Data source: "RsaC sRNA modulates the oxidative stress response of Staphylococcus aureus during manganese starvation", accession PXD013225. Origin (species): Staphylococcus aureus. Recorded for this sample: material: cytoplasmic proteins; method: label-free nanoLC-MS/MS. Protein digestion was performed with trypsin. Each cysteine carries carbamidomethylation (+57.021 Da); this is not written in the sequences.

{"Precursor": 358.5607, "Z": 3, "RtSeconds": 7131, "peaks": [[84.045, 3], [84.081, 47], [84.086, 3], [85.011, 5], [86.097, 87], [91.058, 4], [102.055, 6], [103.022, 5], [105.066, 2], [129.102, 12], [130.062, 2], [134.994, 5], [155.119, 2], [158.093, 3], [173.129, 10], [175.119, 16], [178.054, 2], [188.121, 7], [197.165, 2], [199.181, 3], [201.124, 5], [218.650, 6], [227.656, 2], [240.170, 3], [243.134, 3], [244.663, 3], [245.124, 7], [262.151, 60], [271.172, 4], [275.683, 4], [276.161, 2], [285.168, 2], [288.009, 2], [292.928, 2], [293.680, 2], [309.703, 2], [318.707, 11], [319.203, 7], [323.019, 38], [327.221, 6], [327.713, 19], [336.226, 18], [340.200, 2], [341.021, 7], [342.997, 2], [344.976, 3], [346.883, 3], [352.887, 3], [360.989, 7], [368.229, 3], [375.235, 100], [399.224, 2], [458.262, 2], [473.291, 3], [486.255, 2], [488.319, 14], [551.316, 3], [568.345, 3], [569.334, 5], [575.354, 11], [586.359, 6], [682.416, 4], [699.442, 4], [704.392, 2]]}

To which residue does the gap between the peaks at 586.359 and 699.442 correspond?
The gap equals 113.083 and corresponds to leucine or isoleucine (L/I), which has a residue mass of 113.084.

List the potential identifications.
KKIESLLSR
Probability: 99%

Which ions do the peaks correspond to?
84.05 = E-H2O immonium; 84.08 = K-NH3 immonium; 86.10 = L/I immonium; 102.06 = E immonium; 129.10 = b2++; 158.09 = y1-NH3; 173.13 = int SL-CO; 175.12 = y1; 188.12 = y3++; 201.12 = int SL; 240.17 = b2-NH3; 243.13 = int IE; 244.66 = y4++; 245.12 = y2-NH3; 262.15 = y2; 285.17 = b5-NH3++; 293.68 = b5++; 352.89 = prec-NH3+++; 375.24 = y3; 458.26 = int KIES; 473.29 = y8++; 488.32 = y4; 568.35 = b5-H2O; 569.33 = b5-NH3; 575.35 = y5; 586.36 = b5; 682.42 = b6-NH3; 699.44 = b6; 704.39 = y6

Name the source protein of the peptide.
Transcriptional regulator SarA (sarA, P0C1U6), residues 102 to 110; it is shared, with other genes numbering 2.